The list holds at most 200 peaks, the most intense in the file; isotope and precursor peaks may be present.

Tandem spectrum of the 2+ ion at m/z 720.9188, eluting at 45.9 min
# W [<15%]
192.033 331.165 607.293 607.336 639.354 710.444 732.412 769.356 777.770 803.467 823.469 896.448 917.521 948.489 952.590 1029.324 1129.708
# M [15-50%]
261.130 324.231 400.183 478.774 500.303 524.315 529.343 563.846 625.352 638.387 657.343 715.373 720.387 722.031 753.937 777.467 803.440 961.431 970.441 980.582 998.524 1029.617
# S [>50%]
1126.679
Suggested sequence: TNVPLLATEIIEK (prob. 90%)
Elemental formula: C65H113N15O21
Theoretical neutral mass: 1439.8235 Da
Matched intensity: 35%
From protein: Kinesin associated protein (KAP, Q5G8B9)
Location: 60-72
Taxon: Chlamydomonas reinhardtii
Residues whose order the peaks leave open: T1-V3, T8-K13
Identified fragments:
732.412 y6
803.440 y7
1029.617 y9
1126.679 y10
563.846 y10++
638.387 b6
715.373 y6-NH3
625.352 int PLLATE

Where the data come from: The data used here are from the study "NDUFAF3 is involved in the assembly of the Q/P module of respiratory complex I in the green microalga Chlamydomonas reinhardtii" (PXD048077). The sample was obtained from Chlamydomonas reinhardtii. Purified mitochondria lysed in DDM/Triton buffer; FLAG or Protein G (anti-TYKY) immunoprecipitation; eluates reduced, alkylated, trypsin digested; nanoElute 2 on Aurora C18 column, 70 min gradient, TIMS-TOF Pro 2, DDA. Experimental condition: material: purified mitochondria; extract: immunoprecipitation eluate. Proteins were cut into peptides with trypsin. Source instrument: Q Exactive.